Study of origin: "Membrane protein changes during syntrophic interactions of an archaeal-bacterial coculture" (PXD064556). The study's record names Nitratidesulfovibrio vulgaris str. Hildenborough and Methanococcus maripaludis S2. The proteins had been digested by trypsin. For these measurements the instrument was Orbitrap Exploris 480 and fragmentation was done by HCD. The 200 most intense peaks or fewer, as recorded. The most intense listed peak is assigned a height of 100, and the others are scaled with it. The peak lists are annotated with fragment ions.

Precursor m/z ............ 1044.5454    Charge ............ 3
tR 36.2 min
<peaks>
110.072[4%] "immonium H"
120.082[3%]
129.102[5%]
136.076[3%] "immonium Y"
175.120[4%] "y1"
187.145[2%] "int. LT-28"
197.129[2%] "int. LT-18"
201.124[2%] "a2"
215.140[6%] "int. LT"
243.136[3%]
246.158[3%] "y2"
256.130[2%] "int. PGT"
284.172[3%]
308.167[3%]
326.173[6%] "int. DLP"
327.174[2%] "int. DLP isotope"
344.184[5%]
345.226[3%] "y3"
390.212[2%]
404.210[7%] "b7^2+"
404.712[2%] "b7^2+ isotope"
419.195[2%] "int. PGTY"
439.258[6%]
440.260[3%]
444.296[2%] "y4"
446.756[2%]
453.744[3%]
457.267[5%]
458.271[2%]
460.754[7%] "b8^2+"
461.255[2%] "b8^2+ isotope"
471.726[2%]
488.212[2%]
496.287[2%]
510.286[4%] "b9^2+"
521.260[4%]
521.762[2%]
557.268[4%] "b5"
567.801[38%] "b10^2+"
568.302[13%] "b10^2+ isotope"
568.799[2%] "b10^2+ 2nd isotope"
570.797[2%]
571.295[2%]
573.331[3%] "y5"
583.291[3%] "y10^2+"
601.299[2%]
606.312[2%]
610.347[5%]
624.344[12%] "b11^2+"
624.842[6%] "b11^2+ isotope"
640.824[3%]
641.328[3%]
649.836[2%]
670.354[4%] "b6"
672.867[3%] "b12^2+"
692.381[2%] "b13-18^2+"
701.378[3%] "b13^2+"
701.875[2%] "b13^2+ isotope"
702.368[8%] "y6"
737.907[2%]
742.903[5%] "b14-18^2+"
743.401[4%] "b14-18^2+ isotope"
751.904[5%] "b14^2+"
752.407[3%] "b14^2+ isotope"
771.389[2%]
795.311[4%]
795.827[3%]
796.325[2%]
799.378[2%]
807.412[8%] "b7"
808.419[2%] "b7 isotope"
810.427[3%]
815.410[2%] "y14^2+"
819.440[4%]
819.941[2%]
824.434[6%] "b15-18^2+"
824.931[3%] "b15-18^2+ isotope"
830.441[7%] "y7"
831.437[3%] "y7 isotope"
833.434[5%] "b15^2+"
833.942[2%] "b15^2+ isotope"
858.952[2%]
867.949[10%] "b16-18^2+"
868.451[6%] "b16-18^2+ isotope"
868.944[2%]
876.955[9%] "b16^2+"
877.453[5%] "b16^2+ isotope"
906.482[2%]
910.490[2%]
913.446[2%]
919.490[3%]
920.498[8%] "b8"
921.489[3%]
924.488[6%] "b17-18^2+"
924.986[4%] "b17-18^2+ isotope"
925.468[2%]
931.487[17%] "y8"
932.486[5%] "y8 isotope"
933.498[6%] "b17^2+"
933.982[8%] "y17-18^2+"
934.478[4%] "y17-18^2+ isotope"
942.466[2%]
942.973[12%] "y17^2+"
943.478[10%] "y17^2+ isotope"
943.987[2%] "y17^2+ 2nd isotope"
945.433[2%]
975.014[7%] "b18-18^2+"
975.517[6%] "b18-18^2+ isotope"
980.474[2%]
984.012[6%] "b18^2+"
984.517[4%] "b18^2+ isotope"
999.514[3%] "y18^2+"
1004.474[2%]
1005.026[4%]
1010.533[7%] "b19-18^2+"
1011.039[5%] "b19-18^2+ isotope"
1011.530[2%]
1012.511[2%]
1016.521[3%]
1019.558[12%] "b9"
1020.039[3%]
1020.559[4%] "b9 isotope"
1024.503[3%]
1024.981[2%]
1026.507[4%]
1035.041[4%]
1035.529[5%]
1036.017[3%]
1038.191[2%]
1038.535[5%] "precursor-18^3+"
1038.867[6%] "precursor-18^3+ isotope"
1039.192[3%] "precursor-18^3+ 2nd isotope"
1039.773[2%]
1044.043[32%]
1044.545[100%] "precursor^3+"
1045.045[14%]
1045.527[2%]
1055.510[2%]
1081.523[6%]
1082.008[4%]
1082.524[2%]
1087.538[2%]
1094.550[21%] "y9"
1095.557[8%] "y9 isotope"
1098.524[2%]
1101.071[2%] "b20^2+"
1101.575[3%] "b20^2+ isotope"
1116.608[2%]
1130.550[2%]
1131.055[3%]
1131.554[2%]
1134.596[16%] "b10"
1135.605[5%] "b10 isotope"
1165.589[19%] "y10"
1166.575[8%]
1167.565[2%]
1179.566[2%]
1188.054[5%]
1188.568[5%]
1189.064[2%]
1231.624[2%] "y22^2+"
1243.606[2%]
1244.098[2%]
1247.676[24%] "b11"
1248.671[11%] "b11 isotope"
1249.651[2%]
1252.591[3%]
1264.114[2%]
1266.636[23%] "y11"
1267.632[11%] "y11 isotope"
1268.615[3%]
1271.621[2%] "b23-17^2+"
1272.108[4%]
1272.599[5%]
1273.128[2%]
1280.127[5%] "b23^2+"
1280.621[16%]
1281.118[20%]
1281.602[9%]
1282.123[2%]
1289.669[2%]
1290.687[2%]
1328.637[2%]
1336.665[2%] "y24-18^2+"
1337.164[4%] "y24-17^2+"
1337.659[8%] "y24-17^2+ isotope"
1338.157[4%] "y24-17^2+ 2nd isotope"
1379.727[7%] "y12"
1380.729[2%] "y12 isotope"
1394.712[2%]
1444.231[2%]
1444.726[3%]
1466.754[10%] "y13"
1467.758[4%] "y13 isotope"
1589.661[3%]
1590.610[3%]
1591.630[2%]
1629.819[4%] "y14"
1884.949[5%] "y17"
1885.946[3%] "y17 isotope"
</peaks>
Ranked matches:
- LDGRDIHIVDLPGTYSLTAYTQEEVVAR | firm
Mods: none | Elemental formula: C138H219N37O46 | From protein: Ferrous iron transport protein B (feoB, Q728N2) | Measured neutral mass: 3130.614 Da